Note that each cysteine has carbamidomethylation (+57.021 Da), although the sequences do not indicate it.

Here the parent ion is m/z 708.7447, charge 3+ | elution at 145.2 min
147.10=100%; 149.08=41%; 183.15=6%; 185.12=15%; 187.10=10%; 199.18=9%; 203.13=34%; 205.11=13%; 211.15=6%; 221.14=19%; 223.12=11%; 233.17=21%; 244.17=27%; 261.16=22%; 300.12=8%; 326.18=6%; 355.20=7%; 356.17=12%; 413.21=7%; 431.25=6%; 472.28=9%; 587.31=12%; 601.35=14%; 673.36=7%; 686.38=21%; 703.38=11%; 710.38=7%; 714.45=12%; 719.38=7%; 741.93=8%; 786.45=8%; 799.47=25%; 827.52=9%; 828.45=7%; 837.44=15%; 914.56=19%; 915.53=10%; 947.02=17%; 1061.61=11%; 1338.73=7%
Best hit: FILPDSLPLDTLLVDVEPK (highly likely, 90%)
Modifications: none; Molecular formula: C100H162N20O30; Explained intensity: 27%; Source protein: Small nuclear ribonucleoprotein Sm D1 (SNRPD1, P62314); Residues: 68-86; Observed mass: 2123.212 Da; Cleavage: one end was not made by the enzyme; Residues whose order the peaks leave open: F1-I2, L3-S6, P8-L12, V16-E17, P18-K19
Labelled peaks:
| m/z | ion |
|---|---|
| 244.17 | y(2) |
| 799.47 | y(7) |
| 261.16 | b(2) |
| 686.38 | y(6) |
| 233.17 | a(2) |
| 587.31 | y(5) |
| 472.28 | y(4) |
| 786.45 | b(7) |
| 355.20 | y(3)-H2O |
| 673.36 | b(6) |
| 326.18 | int. LPD |

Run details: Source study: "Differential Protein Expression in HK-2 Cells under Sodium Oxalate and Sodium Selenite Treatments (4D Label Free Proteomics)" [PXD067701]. Source species: Homo sapiens. Recorded for this sample: strain: HK-2; material: cells. Protein cleavage by trypsin. Spectra from Q Exactive, fragmentation method HCD.